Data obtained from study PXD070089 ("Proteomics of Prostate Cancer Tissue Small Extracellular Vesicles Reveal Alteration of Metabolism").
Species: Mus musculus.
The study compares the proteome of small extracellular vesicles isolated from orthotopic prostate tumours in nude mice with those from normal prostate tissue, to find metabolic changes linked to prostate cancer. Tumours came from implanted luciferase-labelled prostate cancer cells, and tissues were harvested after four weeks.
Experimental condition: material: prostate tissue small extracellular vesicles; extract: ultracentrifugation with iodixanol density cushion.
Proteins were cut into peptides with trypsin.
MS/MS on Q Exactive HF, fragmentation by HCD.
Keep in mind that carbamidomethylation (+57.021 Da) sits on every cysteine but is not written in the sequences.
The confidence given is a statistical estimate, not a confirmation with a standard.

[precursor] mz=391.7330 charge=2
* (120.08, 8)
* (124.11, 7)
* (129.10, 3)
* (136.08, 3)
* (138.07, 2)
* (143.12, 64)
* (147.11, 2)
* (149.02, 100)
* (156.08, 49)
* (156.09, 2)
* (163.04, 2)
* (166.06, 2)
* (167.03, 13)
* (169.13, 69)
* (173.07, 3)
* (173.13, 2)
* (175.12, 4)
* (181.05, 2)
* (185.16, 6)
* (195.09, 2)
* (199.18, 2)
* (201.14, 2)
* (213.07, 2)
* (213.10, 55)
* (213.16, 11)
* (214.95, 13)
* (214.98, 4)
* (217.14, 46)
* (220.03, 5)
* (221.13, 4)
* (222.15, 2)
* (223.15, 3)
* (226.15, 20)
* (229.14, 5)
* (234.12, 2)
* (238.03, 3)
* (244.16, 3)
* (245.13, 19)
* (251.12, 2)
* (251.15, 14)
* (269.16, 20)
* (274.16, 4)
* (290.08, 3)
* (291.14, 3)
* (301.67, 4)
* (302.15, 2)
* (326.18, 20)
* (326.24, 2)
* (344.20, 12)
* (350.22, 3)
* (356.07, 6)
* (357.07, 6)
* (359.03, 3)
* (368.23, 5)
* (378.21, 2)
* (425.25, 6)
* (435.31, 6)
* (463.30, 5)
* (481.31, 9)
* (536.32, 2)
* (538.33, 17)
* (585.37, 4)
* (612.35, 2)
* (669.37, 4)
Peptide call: LMLVLHG, 99%
PTMs: none | Precursor mass error: -0.7 ppm | Explained intensity: 27% | Bond coverage: 5 of 6 | Source protein: Mucin-2 (Fcgbpl1, E9PVG8) | Protein's organism: Mus musculus | Order taken from the database: H6-G7
Ion assignments: 213.10 y2, 326.18 y3, 425.25 y4, 538.33 y5, 669.37 y6, 245.13 b2, 195.09 y2-H2O, 217.14 a2, 326.24 int. LVL, 344.20 int. MLV, 350.22 int. VLH, 463.30 int. LVLH